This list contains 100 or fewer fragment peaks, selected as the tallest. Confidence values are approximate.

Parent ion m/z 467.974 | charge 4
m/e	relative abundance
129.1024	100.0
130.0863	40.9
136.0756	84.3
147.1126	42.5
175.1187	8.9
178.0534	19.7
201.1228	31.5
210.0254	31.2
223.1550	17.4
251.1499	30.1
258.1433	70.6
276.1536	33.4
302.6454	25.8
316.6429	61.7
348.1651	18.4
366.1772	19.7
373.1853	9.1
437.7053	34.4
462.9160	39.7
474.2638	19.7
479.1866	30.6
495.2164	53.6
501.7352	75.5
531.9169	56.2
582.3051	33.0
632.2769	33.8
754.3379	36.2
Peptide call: HLDEHLEQLPHEDEK
Conf.: 0.50
Close rivals: HLDEHLEQIPHEDEK (prob. 0.50)
I/L variants: identical fragment masses.
Observed mass: 1867.867 Da
Annotated peaks, assuming the first: 129.1024 [y1-H2O] | 130.0863 [y1-NH3] | 147.1126 [y1] | 223.1550 [a2] | 251.1499 [b2] | 258.1433 [y2-H2O] | 276.1536 [y2] | 316.6429 [b5++] | 348.1651 [b3-H2O] | 366.1772 [b3] | 373.1853 [b6++] | 437.7053 [b7++] | 479.1866 [internal PHED] | 495.2164 [b4] | 501.7352 [b8++] | 531.9169 [b13+++] | 632.2769 [b5] | 754.3379 [y6]

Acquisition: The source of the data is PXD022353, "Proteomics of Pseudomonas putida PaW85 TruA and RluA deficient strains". Organism of origin: Pseudomonas putida KT2440. Experimental condition: strain: PaW85 (KT2440 isogenic); material: whole cells; genotype: wild type; medium: M9 glucose + casamino acids; time: mid-log phase. Digest: trypsin. Tandem mass spectra were obtained on LTQ Orbitrap XL.